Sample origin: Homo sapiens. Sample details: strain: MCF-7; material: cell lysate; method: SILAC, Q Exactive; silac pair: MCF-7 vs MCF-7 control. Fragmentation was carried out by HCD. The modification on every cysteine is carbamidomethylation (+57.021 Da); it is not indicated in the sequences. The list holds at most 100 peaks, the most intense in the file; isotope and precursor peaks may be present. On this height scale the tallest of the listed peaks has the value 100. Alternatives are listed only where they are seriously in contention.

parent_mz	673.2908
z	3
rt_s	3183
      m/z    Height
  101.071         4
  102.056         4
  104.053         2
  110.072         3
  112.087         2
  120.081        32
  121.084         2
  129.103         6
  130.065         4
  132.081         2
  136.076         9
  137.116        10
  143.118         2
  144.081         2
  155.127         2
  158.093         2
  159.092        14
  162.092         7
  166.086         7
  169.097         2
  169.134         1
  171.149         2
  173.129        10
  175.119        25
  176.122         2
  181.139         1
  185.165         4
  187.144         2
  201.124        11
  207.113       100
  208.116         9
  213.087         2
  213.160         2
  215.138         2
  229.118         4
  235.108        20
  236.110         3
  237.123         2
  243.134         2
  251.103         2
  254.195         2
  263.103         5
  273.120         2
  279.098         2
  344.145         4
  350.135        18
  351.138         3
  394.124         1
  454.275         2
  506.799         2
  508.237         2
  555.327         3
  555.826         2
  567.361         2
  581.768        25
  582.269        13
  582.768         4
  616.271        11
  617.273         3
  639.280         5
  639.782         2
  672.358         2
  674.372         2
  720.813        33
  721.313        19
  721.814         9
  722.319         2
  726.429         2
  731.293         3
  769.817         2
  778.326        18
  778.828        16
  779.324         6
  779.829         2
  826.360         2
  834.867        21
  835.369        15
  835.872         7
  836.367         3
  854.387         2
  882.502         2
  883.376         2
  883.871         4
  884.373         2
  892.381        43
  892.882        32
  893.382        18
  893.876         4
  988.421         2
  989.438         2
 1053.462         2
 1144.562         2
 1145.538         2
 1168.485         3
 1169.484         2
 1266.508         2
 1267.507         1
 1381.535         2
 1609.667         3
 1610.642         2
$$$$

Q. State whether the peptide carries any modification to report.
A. No reportable modification.

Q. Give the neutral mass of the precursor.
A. Mass (neutral) 2016.851 Da, computed as (m/z − 1.00728) × 3.

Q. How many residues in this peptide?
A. Number of residues: 15.

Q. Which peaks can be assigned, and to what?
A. immonium Q at 101.071, immonium R-NH3 at 112.087, immonium F at 120.081, immonium F M+1 at 121.084, immonium Y at 136.076, y1-NH3 at 158.093, y1 at 175.119, y1 M+1 at 176.122, internal DL-CO at 201.124, a2 at 207.113, a2 M+1 at 208.116, internal DL at 229.118, b2 at 235.108, b2 M+1 at 236.110, internal DY-CO at 251.103, internal FD at 263.103, y2-NH3 at 273.120, internal DY at 279.098, internal DLD at 344.145, b3 at 350.135, b3 M+1 at 351.138, internal DYD at 394.124, y7^2 at 508.237, y8^2 at 581.768, y8^2 M+1 at 582.269, y8^2 M+2 at 582.768, y4 at 616.271, y4 M+1 at 617.273, y9^2 at 639.280, y9^2 M+1 at 639.782, y10^2 at 720.813, y10^2 M+1 at 721.313, y10^2 M+2 at 721.814, y10^2 M+3 at 722.319, y5 at 731.293, y11-NH3^2 at 769.817, y11^2 at 778.326, y11^2 M+1 at 778.828, y11^2 M+2 at 779.324, y11^2 M+3 at 779.829, y12-NH3^2 at 826.360, y12^2 at 834.867, y12^2 M+1 at 835.369, y12^2 M+2 at 835.872, y12^2 M+3 at 836.367, y13-H2O^2 at 883.376, y13-NH3^2 at 883.871, y13-NH3^2 M+1 at 884.373, y13^2 at 892.381, y13^2 M+1 at 892.882, y13^2 M+2 at 893.382, y13^2 M+3 at 893.876

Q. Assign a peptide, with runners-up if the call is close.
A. SFDLDYDFQRDYYDR (prob. 0.99)